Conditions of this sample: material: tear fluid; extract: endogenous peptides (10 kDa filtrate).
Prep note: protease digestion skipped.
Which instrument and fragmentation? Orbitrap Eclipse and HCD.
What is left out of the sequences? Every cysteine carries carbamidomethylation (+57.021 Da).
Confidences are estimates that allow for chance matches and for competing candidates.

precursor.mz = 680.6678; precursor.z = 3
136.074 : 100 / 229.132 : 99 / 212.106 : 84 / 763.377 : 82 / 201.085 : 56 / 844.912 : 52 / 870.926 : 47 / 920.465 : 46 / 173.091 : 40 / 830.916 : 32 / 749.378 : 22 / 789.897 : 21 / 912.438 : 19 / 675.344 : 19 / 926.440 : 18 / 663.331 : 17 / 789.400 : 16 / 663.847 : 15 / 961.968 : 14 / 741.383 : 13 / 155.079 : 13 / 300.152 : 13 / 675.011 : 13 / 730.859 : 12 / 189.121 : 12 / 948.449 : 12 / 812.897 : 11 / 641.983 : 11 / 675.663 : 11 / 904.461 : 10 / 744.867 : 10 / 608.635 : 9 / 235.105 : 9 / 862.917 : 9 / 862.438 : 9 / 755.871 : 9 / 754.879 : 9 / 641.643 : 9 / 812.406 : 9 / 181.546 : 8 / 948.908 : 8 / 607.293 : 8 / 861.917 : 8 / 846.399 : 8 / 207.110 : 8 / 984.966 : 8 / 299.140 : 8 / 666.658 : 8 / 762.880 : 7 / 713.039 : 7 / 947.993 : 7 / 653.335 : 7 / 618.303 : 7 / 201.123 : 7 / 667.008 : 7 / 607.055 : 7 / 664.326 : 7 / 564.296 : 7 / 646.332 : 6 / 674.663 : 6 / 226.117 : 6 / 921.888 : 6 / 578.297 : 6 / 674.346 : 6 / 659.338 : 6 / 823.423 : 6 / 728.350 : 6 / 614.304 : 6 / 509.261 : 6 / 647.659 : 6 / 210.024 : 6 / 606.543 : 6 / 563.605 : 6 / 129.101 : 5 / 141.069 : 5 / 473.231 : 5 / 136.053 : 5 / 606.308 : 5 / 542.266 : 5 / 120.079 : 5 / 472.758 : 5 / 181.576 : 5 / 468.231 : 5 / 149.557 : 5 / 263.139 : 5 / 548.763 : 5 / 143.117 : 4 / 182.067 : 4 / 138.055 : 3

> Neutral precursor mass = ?
Multiplying (m/z − 1.00728) by 3 gives a neutral mass of 2038.982 Da.

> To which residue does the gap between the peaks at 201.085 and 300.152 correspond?
Spacing 99.067 -> valine (V), residue mass 99.068.

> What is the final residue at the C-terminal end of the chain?
That is valine (V).

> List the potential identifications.
AEVYGTERQPRTHYYAV (very high)

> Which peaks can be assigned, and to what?
immonium Y (136.074); a2+ (173.091); y2+ (189.121); b2+ (201.085); b3+ (300.152); p-H2O+++ (674.663); b13-NH3++ (754.879); b13++ (763.377); y13++ (789.400); y13++ iso1 (789.897); b14++ (844.912); y14-H2O++ (861.917); y14++ (870.926); y15++ (920.465); b15++ (926.440); b16++ (961.968); y16++ (984.966)

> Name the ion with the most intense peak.
The peak at m/z 136.074 is immonium Y: the immonium ion of tyrosine.

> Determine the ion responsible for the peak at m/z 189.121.
m/z 189.121 represents y2+, namely the last 2 residues (AV), charge 1+.

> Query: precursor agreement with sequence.
The m/z calculates to 680.6693, so the error is -2.2 ppm.